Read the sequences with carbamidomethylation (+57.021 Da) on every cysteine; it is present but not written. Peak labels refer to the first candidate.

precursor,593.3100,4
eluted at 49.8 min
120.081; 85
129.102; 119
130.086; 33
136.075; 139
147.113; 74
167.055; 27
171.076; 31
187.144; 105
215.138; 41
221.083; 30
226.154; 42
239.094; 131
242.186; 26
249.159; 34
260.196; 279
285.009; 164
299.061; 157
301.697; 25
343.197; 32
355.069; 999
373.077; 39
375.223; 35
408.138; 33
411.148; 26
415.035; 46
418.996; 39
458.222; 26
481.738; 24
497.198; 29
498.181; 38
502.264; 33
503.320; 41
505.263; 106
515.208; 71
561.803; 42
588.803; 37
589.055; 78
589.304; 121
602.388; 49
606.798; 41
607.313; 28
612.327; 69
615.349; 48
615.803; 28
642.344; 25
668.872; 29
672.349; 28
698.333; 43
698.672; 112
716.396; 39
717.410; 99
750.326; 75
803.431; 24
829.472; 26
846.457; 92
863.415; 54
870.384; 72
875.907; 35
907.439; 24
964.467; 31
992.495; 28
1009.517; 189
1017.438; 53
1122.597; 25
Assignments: 147.113 is y1; 260.196 is y2; 375.223 is y3; 503.320 is y4; 602.388 is y5; 301.697 is y5^2; 717.410 is y6; 846.457 is y7; 1009.517 is y8; 505.263 is y8^2; 1122.597 is y9; 561.803 is y9^2; 612.327 is y10^2; 668.872 is y11^2; 642.344 is y16^3; 129.102 is y1-H2O; 130.086 is y1-NH3; 242.186 is y2-H2O; 992.495 is y8-NH3; 515.208 is b5-H2O; 870.384 is b8-NH3; 1017.438 is b9-NH3; 615.803 is b11-H2O^2; 672.349 is b12-H2O^2; 875.907 is b15-H2O^2; 588.803 is prec-H2O^4; 589.055 is prec-NH3^4; 343.197 is internal-DVK; 408.138 is internal-YED; 458.222 is internal-DVKD; 502.264 is internal-PKEF; 615.349 is internal-PKEFL; 716.396 is internal-PKEFLT; 120.081 is F immonium; 136.075 is Y immonium; 589.304 is prec-NH3^4 13C
What it could be:
* QSETSPKEFLTIYEDVKDLK | 0.90
Elemental formula: C106H168N24O37
Monoisotopic mass: 2369.2002 Da
Error: +4.5 ppm
Intensity explained: 49%
Taxon: Homo sapiens
Observed mass: 2369.211 Da
Residues the ladder does not order: Q1-T4, S5-F9

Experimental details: The sample was sourced from Homo sapiens. Cleavage enzyme: trypsin. Fragmentation was carried out by HCD.